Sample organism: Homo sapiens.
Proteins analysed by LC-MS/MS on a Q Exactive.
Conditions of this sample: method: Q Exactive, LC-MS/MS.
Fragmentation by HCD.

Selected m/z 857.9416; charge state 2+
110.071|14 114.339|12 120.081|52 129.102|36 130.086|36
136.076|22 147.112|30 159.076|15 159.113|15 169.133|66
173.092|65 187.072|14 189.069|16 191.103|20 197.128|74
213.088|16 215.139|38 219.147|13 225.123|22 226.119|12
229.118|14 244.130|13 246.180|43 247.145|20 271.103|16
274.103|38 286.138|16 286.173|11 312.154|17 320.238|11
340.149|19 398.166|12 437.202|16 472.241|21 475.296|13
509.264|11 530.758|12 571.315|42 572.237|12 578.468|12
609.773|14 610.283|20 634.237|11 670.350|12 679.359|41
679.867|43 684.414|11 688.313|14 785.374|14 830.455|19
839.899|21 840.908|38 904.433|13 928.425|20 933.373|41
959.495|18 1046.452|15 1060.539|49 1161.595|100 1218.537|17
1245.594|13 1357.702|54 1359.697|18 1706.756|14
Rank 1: ELDPVTTEEQVLDVK (prob. 99%)
PTMs: none
Precursor error: +0.8 ppm
Matched intensity: 37%
Bonds covered: 7 of 14
Taxon: Homo sapiens
Measured neutral mass: 1713.869 Da
Peak labels: 147.11 (y1); 246.18 (y2); 830.46 (y7); 959.50 (y8); 1060.54 (y9); 1161.60 (y10); 1357.70 (y12); 679.36 (y12(2+)); 129.10 (y1-H2O); 130.09 (y1-NH3); 670.35 (y12-H2O(2+)); 225.12 (b2-H2O); 340.15 (b3-H2O); 437.20 (b4-H2O); 215.14 (a2); 312.15 (int(DPV)); 679.87 (y12(2+) M+1)